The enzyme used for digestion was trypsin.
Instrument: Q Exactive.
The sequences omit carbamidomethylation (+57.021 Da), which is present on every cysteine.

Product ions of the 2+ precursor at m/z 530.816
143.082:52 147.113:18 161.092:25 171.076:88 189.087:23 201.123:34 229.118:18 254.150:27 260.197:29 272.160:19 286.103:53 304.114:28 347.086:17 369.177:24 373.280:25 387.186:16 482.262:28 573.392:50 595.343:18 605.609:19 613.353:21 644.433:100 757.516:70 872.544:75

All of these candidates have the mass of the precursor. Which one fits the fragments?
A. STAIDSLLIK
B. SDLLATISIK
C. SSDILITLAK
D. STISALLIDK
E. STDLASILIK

Selected: E, STDLASILIK.

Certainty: 0.99
Marked peaks: 644.433 = y6; 171.076 = b2-H2O; 872.544 = y8; 757.516 = y7; 286.103 = b3-H2O; 573.392 = y5; 201.123 = SI internal; 260.197 = y2; 304.114 = b3; 254.150 = LAS-H2O internal; 373.280 = y3; 161.092 = a2; 189.087 = b2; 272.160 = LAS internal; 147.113 = y1; 229.118 = DL internal; 387.186 = DLAS internal